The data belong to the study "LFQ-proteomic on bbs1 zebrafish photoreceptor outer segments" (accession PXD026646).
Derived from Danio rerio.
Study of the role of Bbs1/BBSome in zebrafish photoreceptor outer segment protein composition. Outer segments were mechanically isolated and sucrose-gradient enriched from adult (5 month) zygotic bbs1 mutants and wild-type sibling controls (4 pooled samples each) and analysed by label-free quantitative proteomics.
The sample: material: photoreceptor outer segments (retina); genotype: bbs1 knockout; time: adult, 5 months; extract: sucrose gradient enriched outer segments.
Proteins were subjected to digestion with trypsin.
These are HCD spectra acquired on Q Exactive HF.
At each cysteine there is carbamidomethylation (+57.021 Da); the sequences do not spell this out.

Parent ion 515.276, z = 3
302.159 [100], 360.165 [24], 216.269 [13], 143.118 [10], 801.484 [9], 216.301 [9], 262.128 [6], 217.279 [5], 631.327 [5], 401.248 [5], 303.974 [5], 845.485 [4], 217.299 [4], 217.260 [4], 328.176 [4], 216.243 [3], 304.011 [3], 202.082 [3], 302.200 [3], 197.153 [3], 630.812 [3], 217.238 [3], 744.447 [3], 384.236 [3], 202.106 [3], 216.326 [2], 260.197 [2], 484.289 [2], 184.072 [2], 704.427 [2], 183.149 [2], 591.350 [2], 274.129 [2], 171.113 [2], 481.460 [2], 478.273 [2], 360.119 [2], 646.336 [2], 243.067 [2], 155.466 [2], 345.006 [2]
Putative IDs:
  GILGDGGETLFSHLK [good, 90%]
Modifications: none | Intensity explained: 10% | Species: Danio rerio | Precursor neutral mass: 1542.806 Da
Labelled peaks: 143.118 a2, 171.113 b2, 260.197 y2, 484.289 y4, 630.812 y12^2+, 744.447 y6, 845.485 y7